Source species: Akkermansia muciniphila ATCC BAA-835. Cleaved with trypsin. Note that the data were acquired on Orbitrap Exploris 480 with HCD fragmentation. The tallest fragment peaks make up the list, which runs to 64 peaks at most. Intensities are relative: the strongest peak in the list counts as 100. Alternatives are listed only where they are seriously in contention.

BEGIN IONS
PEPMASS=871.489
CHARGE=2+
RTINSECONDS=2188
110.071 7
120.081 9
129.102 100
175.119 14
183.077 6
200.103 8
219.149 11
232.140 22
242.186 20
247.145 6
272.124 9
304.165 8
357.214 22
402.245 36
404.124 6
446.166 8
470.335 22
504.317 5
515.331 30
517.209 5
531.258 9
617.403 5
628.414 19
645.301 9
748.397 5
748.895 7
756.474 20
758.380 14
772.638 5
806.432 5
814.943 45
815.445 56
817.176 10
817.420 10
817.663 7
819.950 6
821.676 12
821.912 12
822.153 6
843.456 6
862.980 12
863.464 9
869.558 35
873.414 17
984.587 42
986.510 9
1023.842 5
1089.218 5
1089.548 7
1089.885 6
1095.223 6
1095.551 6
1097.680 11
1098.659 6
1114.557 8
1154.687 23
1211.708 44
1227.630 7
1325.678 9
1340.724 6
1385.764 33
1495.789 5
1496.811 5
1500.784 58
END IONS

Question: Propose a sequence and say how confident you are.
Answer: IKDC[+71.0371]GGIDLQILGIGR
Reliability: fairly high
Close rivals: none close

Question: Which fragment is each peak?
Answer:
mz,ion
175.119,y1
232.140,y2
402.245,y4
515.331,y5
628.414,y6
756.474,y7
869.558,y8
984.587,y9
1154.687,y11
1211.708,y12
1385.764,y13
1500.784,y14
814.943,y15^2
242.186,b2
357.214,b3
531.258,b4
645.301,b6
758.380,b7
873.414,b8
1114.557,b10
1227.630,b11
1340.724,b12
806.432,y15-NH3^2
862.980,parent-NH3^2
404.124,internal DC[+71.0371]GG
815.445,y15^2 iso1

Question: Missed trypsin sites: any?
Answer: The enzyme failed to cut after K2, giving a count of 1.

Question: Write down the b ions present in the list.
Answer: b2, b3, b4, b6, b7, b8, b10, b11 and b12.

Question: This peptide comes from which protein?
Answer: Glucosamine-6-phosphate deaminase (nagB, B2UN29), residues 182 to 197.